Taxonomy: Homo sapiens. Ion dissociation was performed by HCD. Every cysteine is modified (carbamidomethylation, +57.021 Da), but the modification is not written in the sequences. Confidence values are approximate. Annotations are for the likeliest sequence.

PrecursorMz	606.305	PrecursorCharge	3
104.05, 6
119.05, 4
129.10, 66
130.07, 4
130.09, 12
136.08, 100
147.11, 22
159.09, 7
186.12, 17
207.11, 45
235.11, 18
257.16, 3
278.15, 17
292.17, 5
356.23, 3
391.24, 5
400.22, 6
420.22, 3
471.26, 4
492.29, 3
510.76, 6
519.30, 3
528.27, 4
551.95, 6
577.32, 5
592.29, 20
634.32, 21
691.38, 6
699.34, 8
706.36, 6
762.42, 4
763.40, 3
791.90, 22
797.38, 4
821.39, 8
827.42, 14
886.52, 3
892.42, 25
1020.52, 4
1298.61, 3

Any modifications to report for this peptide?
The answer is no.

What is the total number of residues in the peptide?
Number of residues: 15.

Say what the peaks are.
104.05 immonium M, 129.10 y1-H2O, 130.09 y1-NH3, 136.08 immonium Y, 147.11 y1, 159.09 immonium W, 186.12 int GK, 207.11 a2, 235.11 b2, 257.16 int AGK, 278.15 y2, 292.17 int YK, 356.23 int AGKV, 391.24 y3, 400.22 int GKVD, 420.22 b4, 510.76 y8++, 519.30 b5, 528.27 y13+++, 551.95 y14+++, 577.32 y4, 592.29 y9++, 634.32 b6, 699.34 y11++, 706.36 y5, 791.90 y13++, 797.38 b7, 821.39 y6, 827.42 y14++, 892.42 y7, 1020.52 y8, 1298.61 y10

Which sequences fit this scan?
YAGKVDYKADEWLMK (prob. 99%)